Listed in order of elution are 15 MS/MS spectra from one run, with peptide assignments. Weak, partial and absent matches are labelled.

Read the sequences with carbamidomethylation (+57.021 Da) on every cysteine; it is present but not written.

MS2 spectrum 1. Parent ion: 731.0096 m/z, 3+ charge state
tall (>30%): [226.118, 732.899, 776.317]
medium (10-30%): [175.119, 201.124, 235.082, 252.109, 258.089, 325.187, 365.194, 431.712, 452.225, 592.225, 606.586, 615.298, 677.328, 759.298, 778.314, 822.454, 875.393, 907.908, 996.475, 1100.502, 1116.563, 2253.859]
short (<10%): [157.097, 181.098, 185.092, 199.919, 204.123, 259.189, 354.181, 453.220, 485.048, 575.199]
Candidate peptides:
1) NHLSPQQGGATPQVPSPCCR (prob. 99%)
Marked peaks: 157.10 is int SP-CO, 175.12 is y1, 185.09 is int SP, 201.12 is int LS, 226.12 is int PQ, 235.08 is b2-NH3, 252.11 is b2, 258.09 is int PC, 325.19 is int PQV, 365.19 is b3, 431.71 is b8^2+, 452.23 is b4, 575.20 is y4-NH3, 592.23 is y4, 677.33 is b6, 759.30 is y6-NH3, 776.32 is y6, 875.39 is y7, 1100.50 is y9

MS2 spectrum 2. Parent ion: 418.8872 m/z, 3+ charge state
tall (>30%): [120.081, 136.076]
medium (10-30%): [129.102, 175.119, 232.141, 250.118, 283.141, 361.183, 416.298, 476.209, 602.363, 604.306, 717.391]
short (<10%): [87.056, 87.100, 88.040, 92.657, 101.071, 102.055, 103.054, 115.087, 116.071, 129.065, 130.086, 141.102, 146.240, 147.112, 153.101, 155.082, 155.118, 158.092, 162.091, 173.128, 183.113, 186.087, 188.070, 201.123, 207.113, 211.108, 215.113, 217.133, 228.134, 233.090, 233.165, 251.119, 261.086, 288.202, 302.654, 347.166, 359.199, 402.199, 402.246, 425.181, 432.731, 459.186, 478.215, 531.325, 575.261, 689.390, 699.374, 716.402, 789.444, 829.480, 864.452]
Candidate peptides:
1) LNYFLKDEGR (prob. 99%)
Marked peaks: 87.06 is N immonium, 88.04 is D immonium, 102.06 is E immonium, 120.08 is F immonium, 136.08 is Y immonium, 158.09 is y1-NH3, 175.12 is y1, 211.11 is b2-NH3, 215.11 is y2-NH3, 228.13 is b2, 232.14 is y2, 302.65 is y5^2+, 359.20 is y6^2+, 361.18 is y3, 425.18 is int NYF, 432.73 is y7^2+, 459.19 is y4-NH3, 476.21 is y4, 604.31 is y5, 699.37 is y6-H2O, 717.39 is y6, 864.45 is y7

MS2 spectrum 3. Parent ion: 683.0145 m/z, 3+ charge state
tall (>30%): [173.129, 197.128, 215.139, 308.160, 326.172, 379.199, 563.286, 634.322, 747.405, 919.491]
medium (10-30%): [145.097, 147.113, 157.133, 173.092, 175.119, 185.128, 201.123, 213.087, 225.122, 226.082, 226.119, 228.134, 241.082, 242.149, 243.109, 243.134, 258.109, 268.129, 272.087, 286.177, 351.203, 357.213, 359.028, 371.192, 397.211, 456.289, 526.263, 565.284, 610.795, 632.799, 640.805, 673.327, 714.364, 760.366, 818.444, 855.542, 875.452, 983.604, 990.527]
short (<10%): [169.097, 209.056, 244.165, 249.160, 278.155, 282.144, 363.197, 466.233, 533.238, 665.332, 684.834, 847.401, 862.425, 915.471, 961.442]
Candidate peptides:
1) QEGLDLTGTAATATSFAAPPK (prob. 90%)
Marked peaks: 147.11 is y1, 241.08 is b2-NH3, 242.15 is y5^2+, 244.17 is y2, 258.11 is b2, 818.44 is y8, 990.53 is y10

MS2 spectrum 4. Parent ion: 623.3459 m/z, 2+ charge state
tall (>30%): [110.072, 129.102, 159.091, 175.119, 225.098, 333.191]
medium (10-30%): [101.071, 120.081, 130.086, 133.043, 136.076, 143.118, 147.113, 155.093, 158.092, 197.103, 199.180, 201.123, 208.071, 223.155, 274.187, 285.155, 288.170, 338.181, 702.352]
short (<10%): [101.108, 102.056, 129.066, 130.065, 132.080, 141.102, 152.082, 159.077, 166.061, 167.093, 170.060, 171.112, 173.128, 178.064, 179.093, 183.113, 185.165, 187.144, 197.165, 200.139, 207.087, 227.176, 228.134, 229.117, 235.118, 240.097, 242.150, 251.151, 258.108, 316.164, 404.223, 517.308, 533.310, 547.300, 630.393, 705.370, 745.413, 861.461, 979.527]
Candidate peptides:
1) KLQEVDSLWK (prob. 90%)
Marked peaks: 101.07 is Q immonium, 101.11 is a1, 102.06 is E immonium, 129.10 is y1-H2O, 130.09 is y1-NH3, 147.11 is y1, 159.09 is W immonium, 316.16 is y2-NH3, 333.19 is y2, 533.31 is y4
Apparently also in the isolation window: SHLLDCCPHDILAGTR/3 at m/z 622.30, with 175.12 is y1, 225.10 is b2, 338.18 is b3, 404.22 is y4, 517.31 is y5, 630.39 is y6, 979.53 is y9

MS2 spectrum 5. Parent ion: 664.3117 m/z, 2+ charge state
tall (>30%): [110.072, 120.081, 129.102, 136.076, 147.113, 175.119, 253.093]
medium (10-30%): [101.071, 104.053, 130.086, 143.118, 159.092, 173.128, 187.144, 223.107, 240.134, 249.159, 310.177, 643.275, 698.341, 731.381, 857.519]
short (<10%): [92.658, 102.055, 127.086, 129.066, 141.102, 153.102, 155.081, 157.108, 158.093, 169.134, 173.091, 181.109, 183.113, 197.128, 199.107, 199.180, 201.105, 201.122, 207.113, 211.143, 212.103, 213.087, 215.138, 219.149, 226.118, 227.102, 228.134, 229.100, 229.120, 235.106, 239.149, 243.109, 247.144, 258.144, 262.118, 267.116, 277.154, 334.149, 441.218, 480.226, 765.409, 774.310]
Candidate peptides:
1) HDVGAYMLMYK (prob. 99%)
Marked peaks: 104.05 is M immonium, 110.07 is H immonium, 129.10 is y1-H2O, 130.09 is y1-NH3, 136.08 is Y immonium, 147.11 is y1, 228.13 is int VGA, 253.09 is b2, 310.18 is y2, 334.15 is b3-H2O, 441.22 is y3, 480.23 is b5, 643.28 is b6, 774.31 is b7

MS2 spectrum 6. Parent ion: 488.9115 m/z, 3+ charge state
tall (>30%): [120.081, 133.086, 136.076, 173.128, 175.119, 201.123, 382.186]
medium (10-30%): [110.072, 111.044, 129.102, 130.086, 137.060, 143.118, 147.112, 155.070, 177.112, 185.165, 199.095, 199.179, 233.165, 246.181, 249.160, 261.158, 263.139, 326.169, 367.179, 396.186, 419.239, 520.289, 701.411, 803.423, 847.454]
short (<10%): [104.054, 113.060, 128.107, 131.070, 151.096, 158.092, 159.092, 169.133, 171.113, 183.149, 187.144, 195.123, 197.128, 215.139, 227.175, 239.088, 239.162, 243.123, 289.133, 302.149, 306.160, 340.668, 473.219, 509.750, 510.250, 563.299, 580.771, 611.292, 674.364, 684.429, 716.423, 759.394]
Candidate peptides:
1) TFQDVATEISPEK (prob. 60%)
2) M[+15.9949]IDKNLREDGEK isolated at M+1 (prob. 5%)
The fragments do not clearly separate these candidates.
Marked peaks (first sequence): 120.08 is F immonium, 129.10 is y1-H2O, 130.09 is y1-NH3, 147.11 is y1, 803.42 is y7

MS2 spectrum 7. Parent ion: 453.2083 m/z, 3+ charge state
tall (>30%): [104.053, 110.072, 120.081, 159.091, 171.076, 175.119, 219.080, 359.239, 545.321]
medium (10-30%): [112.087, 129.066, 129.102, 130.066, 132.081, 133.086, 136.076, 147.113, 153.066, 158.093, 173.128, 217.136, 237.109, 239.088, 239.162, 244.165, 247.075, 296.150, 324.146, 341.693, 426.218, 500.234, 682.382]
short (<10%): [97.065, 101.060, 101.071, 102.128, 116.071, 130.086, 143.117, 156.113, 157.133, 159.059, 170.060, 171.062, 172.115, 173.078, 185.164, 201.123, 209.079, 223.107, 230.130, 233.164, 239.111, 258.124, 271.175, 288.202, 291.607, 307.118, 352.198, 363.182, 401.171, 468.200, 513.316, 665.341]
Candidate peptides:
1) DMAGDWHWALR (prob. 99%)
Marked peaks: 101.07 is int AG-CO, 104.05 is M immonium, 110.07 is H immonium, 112.09 is R-NH3 immonium, 129.07 is int AG, 158.09 is y1-NH3, 159.09 is W immonium, 175.12 is y1, 219.08 is a2, 230.13 is int WA-CO, 247.08 is b2, 258.12 is int WA, 271.18 is y2-NH3, 288.20 is y2, 296.15 is int WH-CO, 324.15 is int WH, 341.69 is y5^2+, 359.24 is y3, 426.22 is y6-NH3^2+, 545.32 is y4, 665.34 is y5-NH3, 682.38 is y5

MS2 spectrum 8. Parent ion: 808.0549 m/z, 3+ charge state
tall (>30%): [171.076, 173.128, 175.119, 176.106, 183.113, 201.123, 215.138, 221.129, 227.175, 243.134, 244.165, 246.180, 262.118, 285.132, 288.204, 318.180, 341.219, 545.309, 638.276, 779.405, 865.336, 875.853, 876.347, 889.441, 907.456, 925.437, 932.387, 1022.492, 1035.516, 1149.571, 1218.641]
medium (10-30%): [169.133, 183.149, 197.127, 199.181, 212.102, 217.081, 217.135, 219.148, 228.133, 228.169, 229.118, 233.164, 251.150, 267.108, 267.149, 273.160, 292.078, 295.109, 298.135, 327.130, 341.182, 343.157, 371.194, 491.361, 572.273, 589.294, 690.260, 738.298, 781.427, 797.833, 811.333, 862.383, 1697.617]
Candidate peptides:
1) FTDCGHFQNTEFHELITVVK (prob. 90%)
Marked peaks: 173.13 is y3^2+, 215.14 is y4-NH3^2+, 221.13 is a2, 228.17 is y2-H2O, 246.18 is y2, 779.41 is y13^2+, 811.33 is b13^2+, 865.34 is b7, 875.85 is b14^2+, 876.35 is b14^2+ isotope, 932.39 is b15^2+

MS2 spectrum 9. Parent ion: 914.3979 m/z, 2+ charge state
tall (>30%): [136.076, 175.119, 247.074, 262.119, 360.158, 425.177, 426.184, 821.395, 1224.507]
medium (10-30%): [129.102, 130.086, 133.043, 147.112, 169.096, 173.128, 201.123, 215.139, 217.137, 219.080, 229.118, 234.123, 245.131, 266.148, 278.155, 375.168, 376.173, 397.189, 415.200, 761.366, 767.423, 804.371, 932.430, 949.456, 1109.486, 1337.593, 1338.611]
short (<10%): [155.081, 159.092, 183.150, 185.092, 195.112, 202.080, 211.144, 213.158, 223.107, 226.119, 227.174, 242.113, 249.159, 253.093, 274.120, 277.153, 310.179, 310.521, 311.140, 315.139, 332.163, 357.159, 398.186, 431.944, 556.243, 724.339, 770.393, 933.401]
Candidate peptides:
1) MDLMIDCQPPAMSYR (prob. 99%)
Marked peaks: 133.04 is C(cam) immonium, 136.08 is Y immonium, 169.10 is int PA, 175.12 is y1, 195.11 is int PP, 201.12 is int DL-CO, 217.14 is int LM-CO, 219.08 is a2, 226.12 is int QP, 229.12 is int DL, 245.13 is int LM, 247.07 is b2, 266.15 is int PPA, 332.16 is a3, 360.16 is b3, 397.19 is int PPAM, 724.34 is y6, 804.37 is y7-NH3, 821.40 is y7, 932.43 is y8-NH3, 949.46 is y8, 1109.49 is y9, 1224.51 is y10, 1337.59 is y11

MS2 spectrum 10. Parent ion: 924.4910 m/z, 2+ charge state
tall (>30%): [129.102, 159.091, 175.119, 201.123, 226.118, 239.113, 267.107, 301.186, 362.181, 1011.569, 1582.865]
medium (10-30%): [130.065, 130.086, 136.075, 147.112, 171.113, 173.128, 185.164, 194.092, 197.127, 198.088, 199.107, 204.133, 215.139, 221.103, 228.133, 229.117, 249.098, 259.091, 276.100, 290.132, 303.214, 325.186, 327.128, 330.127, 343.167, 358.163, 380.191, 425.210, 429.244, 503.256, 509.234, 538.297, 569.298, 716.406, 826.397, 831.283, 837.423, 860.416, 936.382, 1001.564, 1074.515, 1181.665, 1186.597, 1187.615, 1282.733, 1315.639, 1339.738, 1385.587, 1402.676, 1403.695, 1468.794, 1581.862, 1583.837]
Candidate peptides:
1) HEIEGTGLPQAQLLWR (prob. 90%)
Marked peaks: 159.09 is W immonium, 175.12 is y1, 239.11 is a2, 249.10 is b2-H2O, 267.11 is b2, 362.18 is b3-H2O, 380.19 is b3, 425.21 is int PQAQ, 509.23 is b4, 538.30 is int PQAQL, 837.42 is b8, 1011.57 is y8, 1181.67 is y10, 1282.73 is y11, 1339.74 is y12, 1468.79 is y13, 1581.86 is y14, 1582.87 is y14 isotope
Apparently also in the isolation window: WMQSELNVEEVVNDR/2 at m/z 924.43, with 503.26 is y4, 1186.60 is y10, 1315.64 is y11, 1402.68 is y12

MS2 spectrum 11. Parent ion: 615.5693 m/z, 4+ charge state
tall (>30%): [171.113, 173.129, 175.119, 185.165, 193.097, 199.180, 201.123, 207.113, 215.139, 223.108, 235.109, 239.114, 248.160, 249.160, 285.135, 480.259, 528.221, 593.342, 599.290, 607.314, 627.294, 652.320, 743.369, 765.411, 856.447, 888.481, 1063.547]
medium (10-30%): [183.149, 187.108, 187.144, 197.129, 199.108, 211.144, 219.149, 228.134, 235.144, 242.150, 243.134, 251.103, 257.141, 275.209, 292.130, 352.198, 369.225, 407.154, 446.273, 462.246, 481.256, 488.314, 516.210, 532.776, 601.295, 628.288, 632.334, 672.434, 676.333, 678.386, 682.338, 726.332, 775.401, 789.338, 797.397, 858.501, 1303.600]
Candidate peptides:
1) HTLQLQGLDSGFVPSVQDFDKK (prob. 90%)
Marked peaks: 187.11 is y3-NH3^2+, 239.11 is b2, 275.21 is y2, 352.20 is b3, 462.25 is b4-H2O, 480.26 is b4, 593.34 is b5, 1063.55 is y9
Apparently also in the isolation window: KVQSDGQIVLVDDWIK/3 at m/z 615.00, with 676.33 is y5, 743.37 is b7, 775.40 is y6, 888.48 is y7

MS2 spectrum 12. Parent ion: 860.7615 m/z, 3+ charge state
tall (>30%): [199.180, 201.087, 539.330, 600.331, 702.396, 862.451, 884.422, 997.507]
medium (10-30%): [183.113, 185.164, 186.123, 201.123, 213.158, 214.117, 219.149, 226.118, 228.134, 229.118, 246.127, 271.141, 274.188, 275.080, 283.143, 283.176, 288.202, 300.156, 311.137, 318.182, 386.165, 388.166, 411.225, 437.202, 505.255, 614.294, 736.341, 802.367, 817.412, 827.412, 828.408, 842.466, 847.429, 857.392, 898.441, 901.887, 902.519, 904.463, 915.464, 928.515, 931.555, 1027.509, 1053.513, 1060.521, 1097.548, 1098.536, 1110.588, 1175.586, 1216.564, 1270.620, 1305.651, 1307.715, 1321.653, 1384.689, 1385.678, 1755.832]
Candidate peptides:
1) LINYHQEQAVNCLLGNVFYER (prob. 90%)
Marked peaks: 199.18 is a2, 271.14 is int GNV, 386.17 is int QEQ, 388.17 is int NCL, 614.29 is y4, 827.41 is y6, 884.42 is y7, 898.44 is b7, 997.51 is y8, 1097.55 is b9, 1110.59 is y9, 1270.62 is y10, 1384.69 is y11

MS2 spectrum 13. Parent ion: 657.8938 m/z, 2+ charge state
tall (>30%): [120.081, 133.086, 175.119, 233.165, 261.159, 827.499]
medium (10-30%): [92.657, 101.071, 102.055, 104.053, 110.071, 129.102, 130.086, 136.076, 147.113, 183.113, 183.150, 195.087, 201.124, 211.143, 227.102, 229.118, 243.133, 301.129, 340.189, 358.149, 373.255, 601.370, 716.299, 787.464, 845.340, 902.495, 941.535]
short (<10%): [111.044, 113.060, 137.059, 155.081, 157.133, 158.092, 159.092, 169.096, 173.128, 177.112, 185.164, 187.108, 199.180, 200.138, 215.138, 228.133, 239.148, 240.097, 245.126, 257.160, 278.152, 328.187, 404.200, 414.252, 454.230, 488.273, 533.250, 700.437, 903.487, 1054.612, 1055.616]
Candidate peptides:
1) FLINPELIISR (prob. 90%)
Marked peaks: 102.06 is E immonium, 120.08 is F immonium, 158.09 is y1-NH3, 175.12 is y1, 233.17 is a2, 245.13 is y2-NH3, 261.16 is b2, 340.19 is int PEL, 414.25 is y7^2+, 454.23 is int INPE, 827.50 is y7, 941.54 is y8, 1054.61 is y9, 1055.62 is y9 isotope

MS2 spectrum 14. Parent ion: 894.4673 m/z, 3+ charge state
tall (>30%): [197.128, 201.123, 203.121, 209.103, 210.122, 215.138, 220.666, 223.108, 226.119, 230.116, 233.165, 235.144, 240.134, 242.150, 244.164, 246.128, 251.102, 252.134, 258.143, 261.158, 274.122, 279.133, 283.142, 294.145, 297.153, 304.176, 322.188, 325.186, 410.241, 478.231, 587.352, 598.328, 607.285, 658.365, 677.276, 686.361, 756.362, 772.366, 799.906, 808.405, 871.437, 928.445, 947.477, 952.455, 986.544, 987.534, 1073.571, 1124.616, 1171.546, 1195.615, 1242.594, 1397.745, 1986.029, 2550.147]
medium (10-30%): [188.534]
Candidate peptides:
1) HALESSFVGWGLPVQSPQALVAMEK (prob. 90%)
Marked peaks: 209.10 is b2, 226.12 is b4^2+, 258.14 is y2-H2O, 297.15 is int PQA, 304.18 is b3-H2O, 322.19 is b3, 325.19 is int PVQ, 410.24 is int PQAL, 478.23 is y4, 607.29 is b6-H2O, 772.37 is b7, 871.44 is b8, 928.45 is b9, 952.46 is b18-NH3^2+, 986.54 is y9, 1073.57 is y10, 1171.55 is b11, 1397.75 is y13

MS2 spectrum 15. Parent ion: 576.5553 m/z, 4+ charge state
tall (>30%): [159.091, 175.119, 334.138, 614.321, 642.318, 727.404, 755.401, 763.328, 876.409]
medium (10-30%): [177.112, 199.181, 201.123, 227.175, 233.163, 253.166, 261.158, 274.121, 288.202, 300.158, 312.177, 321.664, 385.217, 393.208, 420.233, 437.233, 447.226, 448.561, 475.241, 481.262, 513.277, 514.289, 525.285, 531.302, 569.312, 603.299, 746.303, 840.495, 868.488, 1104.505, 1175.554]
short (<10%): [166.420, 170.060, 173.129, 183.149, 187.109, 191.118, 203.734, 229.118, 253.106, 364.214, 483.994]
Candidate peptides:
1) LRDQELILFADLLCQYHR (prob. 99%)
Marked peaks: 175.12 is y1, 199.18 is int LI-CO, 201.12 is int DL-CO, 227.18 is int LI, 229.12 is int DL, 233.16 is int LF-CO, 253.17 is b2-NH3, 261.16 is int LF, 274.12 is int LC, 312.18 is y2, 321.66 is b5^2+, 334.14 is int FAD, 385.22 is b3, 447.23 is int LFAD, 475.24 is y3, 513.28 is b4, 603.30 is y4, 614.32 is a5, 642.32 is b5, 727.40 is a6, 746.30 is y5-NH3, 755.40 is b6, 763.33 is y5, 840.50 is a7, 868.49 is b7, 876.41 is y6, 1175.55 is y9

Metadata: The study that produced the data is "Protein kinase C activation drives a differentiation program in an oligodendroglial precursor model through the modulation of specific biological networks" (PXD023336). Source species: Homo sapiens. The sample: strain: MO3.13 oligodendroglial cell line; material: cells; treatment: untreated control; medium: DMEM high glucose with 10% FBS. Peptides were generated by digestion with trypsin. Mass spectrometer: Q Exactive. Fragmentation method: HCD.